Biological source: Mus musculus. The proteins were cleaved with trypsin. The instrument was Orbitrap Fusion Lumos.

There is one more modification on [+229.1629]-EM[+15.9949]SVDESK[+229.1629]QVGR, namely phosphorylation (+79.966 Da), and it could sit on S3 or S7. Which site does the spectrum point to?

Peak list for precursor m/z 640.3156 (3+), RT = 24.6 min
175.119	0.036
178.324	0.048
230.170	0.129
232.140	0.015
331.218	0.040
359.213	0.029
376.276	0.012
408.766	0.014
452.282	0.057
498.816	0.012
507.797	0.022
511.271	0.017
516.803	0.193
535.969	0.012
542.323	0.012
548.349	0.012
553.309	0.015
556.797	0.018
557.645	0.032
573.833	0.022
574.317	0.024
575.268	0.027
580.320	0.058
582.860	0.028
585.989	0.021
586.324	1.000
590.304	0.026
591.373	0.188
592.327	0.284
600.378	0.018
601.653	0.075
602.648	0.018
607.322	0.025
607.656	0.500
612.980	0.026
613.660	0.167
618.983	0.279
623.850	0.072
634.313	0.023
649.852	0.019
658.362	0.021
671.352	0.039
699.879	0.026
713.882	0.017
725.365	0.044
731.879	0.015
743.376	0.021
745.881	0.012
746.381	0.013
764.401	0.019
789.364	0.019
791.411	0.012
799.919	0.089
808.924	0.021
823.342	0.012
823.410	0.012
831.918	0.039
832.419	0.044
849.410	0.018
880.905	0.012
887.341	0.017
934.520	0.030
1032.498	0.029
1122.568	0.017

The signal assigned to y6²⁺ at 452.282, y7²⁺ at 516.803 and y9²⁺ at 623.850 is compatible with S3 and not with S7. Position of the modification: S3. Written out: [+229.1629]-EM[+15.9949]S[+79.9663]VDESK[+229.1629]QVGR.

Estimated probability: 0.99
Assignments: 607.656 -> prec-H3PO4³⁺ | 618.983 -> prec-CH4SO³⁺ | 516.803 -> y7²⁺ | 230.170 -> tag ion | 623.850 -> y9²⁺ | 452.282 -> y6²⁺ | 331.218 -> a1 | 175.119 -> y1 | 359.213 -> b1 | 575.268 -> b3-H3PO4 | 574.317 -> y8²⁺ | 634.313 -> prec-H2O³⁺ | 507.797 -> y7-H2O²⁺ | 658.362 -> y10-H3PO4²⁺ | 789.364 -> b5-H3PO4 | 887.341 -> b5 | 232.140 -> y2 | 731.879 -> y11-H3PO4²⁺ | 408.766 -> y5²⁺ | 746.381 -> b9-H3PO4²⁺ isotope | 823.342 -> b5-CH4SO | 745.881 -> b9-H3PO4²⁺